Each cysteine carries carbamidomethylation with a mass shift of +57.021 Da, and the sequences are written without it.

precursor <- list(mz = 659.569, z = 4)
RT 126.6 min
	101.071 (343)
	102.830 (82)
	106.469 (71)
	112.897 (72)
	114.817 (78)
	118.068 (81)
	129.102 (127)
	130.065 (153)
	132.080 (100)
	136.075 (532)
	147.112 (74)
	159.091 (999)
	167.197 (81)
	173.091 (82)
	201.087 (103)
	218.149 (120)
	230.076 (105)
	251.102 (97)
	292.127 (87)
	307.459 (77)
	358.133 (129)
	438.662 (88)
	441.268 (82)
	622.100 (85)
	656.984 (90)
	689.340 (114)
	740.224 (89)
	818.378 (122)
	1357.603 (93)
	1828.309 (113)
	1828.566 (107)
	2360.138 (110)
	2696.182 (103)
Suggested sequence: DNQLLLDIWADYQTQEEAAEAAK, probability 90%
Cleavages seen: 6 of 22 | Species: Brugia malayi | Measured neutral mass: 2634.247 Da
Annotated peaks: 101.071 Q immonium; 129.102 y1-H2O+; 136.075 Y immonium; 147.112 y1+; 159.091 W immonium; 173.091 EA-CO internal; 201.087 EA internal; 218.149 y2+; 230.076 b2+; 292.127 YQ internal; 358.133 b3+; 689.340 y7+; 818.378 y8+

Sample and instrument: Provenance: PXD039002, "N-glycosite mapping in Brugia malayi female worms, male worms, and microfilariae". Sample origin: Brugia malayi. Worm lysis in SDS/DTT, FASP trypsin digestion, optional Fbs1-GYR N-glycopeptide enrichment, PNGase F deglycosylation in 18O water; nanoLC C18 (Aurora 25 cm) 180 min gradient, Q Exactive, top-10 stepped-energy HCD, technical triplicates. The sample: material: whole worms; time: adult female; treatment: PNGase F deglycosylation in 18O water; extract: total tryptic peptides (no enrichment). Proteolysis: trypsin. Instrument: Q Exactive; fragmentation: HCD.